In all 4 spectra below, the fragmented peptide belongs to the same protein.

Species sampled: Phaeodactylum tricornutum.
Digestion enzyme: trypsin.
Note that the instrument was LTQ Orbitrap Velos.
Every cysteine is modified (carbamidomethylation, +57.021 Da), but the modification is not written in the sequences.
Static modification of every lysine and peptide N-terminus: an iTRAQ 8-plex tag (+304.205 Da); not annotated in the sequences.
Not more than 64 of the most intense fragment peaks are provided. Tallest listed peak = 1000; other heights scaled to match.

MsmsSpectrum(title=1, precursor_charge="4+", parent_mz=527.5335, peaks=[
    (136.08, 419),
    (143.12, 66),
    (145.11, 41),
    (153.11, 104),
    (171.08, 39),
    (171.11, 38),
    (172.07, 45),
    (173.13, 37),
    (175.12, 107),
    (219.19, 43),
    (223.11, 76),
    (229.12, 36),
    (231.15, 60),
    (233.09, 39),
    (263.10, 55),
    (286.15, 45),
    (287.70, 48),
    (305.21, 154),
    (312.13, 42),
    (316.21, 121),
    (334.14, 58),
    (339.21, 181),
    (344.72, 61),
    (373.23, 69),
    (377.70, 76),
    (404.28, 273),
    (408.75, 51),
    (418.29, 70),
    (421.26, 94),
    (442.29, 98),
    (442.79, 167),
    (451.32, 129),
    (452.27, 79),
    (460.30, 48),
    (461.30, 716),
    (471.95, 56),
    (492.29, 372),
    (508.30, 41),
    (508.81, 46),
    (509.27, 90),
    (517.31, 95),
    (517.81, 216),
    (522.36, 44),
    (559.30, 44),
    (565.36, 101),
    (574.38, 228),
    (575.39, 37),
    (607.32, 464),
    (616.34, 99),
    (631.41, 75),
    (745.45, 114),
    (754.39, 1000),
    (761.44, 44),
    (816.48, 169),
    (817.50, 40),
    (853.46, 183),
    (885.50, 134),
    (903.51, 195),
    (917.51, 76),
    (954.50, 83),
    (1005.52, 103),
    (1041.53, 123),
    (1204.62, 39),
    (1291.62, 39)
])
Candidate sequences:
1. VGLGGGASYSTVFDAFVR, 0.99
Peak labels:
175.12 y1 +R
421.26 y3 +FV
492.29 y4 +A
607.32 y5 +D
754.39 y6 +F
377.70 y6^2
853.46 y7 +V
954.50 y8 +T
1041.53 y9 +S
1204.62 y10 +Y
1291.62 y11 +S
404.28 b1 +V
461.30 b2 +G
574.38 b3 +L
631.41 b4 +G
745.45 b6 +GG
816.48 b7 +A
903.51 b8 +S
885.50 b8-18
143.12 int(GL-28)
171.11 int(GL)
172.07 int(GGG)
263.10 int(FD)
334.14 int(FDA)
136.08 Imm-Y

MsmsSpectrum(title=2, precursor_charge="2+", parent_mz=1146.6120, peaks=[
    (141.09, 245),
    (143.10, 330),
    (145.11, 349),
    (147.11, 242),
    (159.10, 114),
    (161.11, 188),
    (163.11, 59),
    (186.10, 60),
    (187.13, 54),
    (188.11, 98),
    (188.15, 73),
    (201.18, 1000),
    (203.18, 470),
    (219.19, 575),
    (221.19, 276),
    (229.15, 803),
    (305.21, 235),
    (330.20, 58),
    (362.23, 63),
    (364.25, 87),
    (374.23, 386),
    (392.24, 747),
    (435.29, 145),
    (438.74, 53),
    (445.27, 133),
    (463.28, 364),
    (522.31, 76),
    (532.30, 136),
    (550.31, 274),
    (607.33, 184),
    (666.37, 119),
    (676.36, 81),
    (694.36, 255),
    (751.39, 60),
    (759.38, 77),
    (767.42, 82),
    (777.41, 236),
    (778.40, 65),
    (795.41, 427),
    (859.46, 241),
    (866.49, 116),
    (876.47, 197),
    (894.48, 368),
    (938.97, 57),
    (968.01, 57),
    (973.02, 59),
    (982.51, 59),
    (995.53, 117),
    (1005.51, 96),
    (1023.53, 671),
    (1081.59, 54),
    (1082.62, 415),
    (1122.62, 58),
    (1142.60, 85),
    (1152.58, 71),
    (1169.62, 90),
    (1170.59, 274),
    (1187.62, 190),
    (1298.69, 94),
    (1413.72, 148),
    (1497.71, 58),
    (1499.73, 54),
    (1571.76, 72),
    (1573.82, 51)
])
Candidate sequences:
1. SASGSTVEFKDTGSTPI, 0.99
Peak labels:
229.15 y2 +PI
330.20 y3 +T
1122.62 y8
392.24 b1 +S
463.28 b2 +A
550.31 b3 +S
607.33 b4 +G
694.36 b5 +S
795.41 b6 +T
894.48 b7 +V
1023.53 b8 +E
1170.59 b9 +F
859.46 b11^2 +KD
445.27 b2-18
532.30 b3-18
676.36 b5-18
777.41 b6-18
876.47 b7-18
1005.51 b8-18
1152.58 b9-18
364.25 a1
435.29 a2
522.31 a3
666.37 a5
767.42 a6
866.49 a7
995.53 a8
1142.60 a9
305.21 whole tag

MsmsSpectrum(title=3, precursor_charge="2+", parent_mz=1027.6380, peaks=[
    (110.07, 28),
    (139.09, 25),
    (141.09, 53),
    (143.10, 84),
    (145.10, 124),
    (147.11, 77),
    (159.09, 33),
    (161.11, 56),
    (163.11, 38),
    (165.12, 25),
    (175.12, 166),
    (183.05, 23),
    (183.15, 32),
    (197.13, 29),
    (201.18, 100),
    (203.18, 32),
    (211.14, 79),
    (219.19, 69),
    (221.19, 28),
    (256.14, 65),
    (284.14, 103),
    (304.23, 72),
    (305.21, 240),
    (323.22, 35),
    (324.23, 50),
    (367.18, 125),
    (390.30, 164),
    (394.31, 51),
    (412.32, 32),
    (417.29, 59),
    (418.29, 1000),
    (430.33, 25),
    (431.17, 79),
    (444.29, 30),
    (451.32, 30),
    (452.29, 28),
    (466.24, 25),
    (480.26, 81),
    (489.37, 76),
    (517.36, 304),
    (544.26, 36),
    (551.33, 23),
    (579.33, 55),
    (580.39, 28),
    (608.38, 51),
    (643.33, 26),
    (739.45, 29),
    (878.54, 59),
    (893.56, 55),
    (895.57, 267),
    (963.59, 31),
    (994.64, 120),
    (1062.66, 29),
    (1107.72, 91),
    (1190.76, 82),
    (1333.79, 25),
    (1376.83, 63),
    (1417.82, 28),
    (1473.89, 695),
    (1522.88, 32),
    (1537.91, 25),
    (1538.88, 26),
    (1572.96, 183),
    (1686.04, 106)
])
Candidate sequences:
1. IVPWM[+15.9949]IVPLIQGVLR, 0.90
Peak labels:
175.12 y1 +R
444.29 y4 +GVL
895.57 y8
994.64 y9 +V
1107.72 y10 +I
1537.91 y13 +PWM[+15.9949]
418.29 b1 +I
517.36 b2 +V
878.54 y8-17
1190.76 y11-64
1376.83 y12-64
1473.89 y13-64
1572.96 y14-64
390.30 a1
489.37 a2
324.23 int(PLI)
431.17 int(PWM[+15.9949])
544.26 int(PWM[+15.9949]I)
608.38 int(PLIQGV)
643.33 int(PWM[+15.9949]IV)
159.09 Imm-W
305.21 whole tag

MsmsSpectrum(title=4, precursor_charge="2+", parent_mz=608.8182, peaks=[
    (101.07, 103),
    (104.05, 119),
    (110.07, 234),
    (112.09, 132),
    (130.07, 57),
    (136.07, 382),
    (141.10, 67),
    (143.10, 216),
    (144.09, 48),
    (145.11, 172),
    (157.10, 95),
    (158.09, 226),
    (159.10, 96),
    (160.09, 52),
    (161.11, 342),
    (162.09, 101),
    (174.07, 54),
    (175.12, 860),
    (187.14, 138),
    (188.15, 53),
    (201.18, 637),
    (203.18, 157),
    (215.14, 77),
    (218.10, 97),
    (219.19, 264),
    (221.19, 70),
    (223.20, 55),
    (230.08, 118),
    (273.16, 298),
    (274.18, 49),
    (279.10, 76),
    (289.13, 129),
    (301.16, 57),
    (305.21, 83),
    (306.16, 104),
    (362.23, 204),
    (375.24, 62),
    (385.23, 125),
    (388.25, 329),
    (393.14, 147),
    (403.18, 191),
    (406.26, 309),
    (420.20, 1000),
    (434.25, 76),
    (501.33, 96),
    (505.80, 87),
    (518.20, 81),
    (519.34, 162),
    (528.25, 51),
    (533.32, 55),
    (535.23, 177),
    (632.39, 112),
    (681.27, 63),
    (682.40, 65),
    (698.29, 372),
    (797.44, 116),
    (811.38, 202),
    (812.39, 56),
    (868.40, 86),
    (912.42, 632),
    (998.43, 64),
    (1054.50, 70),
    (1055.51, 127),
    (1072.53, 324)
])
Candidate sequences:
1. TIYDNMR, 0.99
Peak labels:
175.12 y1 +R
306.16 y2 +M
420.20 y3 +N
535.23 y4 +D
698.29 y5 +Y
811.38 y6 +I
406.26 b1 +T
519.34 b2 +I
797.44 b4 +YD
158.09 y1-17
289.13 y2-17
403.18 y3-17
518.20 y4-17
681.27 y5-17
501.33 b2-18
230.08 int(DN)
279.10 int(YD)
393.14 int(YDN)
104.05 Imm-M
112.09 Imm-R-17
136.07 Imm-Y
305.21 whole tag

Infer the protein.
Iron starvation induced protein (ISIP2A, B7FYL2).

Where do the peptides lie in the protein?
IVPWMIVPLIQGVLR (376-390), TIYDNMR (429-435), VGLGGGASYSTVFDAFVR (436-453), SASGSTVEFKDTGSTPI (521-537).

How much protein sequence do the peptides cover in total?
The coverage comes to 57 of 537 residues, or 11%.